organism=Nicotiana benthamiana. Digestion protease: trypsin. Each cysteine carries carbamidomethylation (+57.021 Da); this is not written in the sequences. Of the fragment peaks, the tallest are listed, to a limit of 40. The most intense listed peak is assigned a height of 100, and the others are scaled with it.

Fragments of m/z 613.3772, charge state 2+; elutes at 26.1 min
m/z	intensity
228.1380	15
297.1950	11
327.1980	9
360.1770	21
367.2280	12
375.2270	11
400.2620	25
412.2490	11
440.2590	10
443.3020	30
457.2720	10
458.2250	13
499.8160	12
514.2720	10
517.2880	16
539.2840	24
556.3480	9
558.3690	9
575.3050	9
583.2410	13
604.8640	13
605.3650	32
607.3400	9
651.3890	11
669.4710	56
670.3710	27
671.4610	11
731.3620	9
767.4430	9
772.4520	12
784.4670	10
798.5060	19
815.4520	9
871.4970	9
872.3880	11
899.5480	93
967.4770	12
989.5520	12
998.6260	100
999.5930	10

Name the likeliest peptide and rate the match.
NIVTEILPAKK
Posterior probability: 99%
Runners-up: none

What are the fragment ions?
b2 = 228.1380; b3 = 327.1980; y4 = 443.3020; y9^2+ = 499.8160; b5-H2O = 539.2840; y10^2+ = 556.3480; precursor-NH3^2+ = 604.8640; y6 = 669.4710; b6 = 670.3710; y7 = 798.5060; y8 = 899.5480; y9 = 998.6260

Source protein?
Peptide methionine sulfoxide reductase (LOC104235451, A0A1U7XKP6, Nicotiana sylvestris), residues 211 to 221 (other genes whose proteins hold it: 3).

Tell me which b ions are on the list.
b2, b3 and b6.

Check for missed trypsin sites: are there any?
Yes, 1: after K10.